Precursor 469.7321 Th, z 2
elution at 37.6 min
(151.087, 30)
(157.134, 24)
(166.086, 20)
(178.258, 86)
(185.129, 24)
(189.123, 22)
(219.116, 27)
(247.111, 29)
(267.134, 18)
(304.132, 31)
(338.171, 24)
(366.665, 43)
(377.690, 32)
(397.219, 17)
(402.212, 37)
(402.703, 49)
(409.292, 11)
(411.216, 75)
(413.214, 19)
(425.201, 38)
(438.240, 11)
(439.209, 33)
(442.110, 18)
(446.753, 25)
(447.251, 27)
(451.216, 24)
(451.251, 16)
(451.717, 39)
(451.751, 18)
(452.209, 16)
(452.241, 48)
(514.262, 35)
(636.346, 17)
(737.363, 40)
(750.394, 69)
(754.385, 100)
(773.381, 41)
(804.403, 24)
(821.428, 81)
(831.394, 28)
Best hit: VANQTSATF
Confidence: very likely, 90%
Could also be: none
PTMs: none
Backbone bonds with an ion: 5 of 8
Protein match: 26S proteasome regulatory subunit 4 (PSMC1, P62191)
Location: 239-247
Peaks accounted for: [(166.086, "y1 +F"), (267.134, "y2 +T"), (338.171, "y3 +A"), (425.201, "y4 +S"), (413.214, "b4"), (514.262, "b5 +T"), (773.381, "b8 +SAT")]

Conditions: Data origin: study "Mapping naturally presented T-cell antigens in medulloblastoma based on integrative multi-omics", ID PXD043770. The biological material was derived from Homo sapiens. Recorded for this sample: material: brain tumor tissue; clinical group: medulloblastoma; extract: HLA class I immunoprecipitation (W6/32). The peptides were not produced by a protease digestion step. Instrument = Orbitrap Fusion Lumos; fragmentation = CID.